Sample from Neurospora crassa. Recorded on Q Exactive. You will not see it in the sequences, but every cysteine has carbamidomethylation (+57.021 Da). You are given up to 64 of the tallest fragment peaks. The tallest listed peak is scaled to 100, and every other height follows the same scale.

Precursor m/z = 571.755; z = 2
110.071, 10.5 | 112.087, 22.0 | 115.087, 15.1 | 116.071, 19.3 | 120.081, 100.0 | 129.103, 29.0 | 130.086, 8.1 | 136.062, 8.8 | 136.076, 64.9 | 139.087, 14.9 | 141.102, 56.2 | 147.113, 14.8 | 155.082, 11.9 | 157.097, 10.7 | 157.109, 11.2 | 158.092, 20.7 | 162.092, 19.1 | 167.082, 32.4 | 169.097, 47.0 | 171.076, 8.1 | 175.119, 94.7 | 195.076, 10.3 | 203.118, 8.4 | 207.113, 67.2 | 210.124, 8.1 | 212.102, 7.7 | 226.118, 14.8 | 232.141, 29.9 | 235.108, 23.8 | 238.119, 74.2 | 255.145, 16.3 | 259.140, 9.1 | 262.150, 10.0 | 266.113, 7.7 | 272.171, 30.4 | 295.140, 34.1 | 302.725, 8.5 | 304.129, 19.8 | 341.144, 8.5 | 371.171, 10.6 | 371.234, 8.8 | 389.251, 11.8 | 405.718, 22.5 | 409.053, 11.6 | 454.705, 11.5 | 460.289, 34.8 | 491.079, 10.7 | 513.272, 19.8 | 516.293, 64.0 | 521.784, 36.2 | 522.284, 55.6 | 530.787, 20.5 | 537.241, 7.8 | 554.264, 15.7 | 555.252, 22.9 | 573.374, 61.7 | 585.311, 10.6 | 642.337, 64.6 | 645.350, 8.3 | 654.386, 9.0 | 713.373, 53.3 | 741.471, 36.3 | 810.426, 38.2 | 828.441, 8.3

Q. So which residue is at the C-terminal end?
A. Arginine, R.

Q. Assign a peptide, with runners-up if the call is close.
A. FSPAGS(ph)PFPR
How sure: 99%

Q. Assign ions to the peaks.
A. y1 +R = 175.12 | y2 +P = 272.17 | y4 +PF = 516.29 | y8++ = 454.71 | b2 +FS = 235.11 | y1-H2O = 157.11 | y1-NH3 = 158.09 | y2-NH3 = 255.15 | y5-H3PO4 = 585.31 | y6-H3PO4 = 642.34 | y7-H3PO4 = 713.37 | y8-H3PO4 = 810.43 | y8-H3PO4++ = 405.72 | a2 = 207.11 | internal PAG = 226.12 | immonium R-NH3 = 112.09 | immonium F = 120.08

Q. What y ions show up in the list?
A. y1, y2, y4 and y8.

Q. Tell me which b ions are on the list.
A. b2.

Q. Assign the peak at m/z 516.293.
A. The signal at m/z 516.293 is annotated y4: the last 4 residues (PFPR), charge 1+.

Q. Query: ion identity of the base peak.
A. The ion observed at m/z 120.081 is immonium F. It represents the immonium ion of phenylalanine.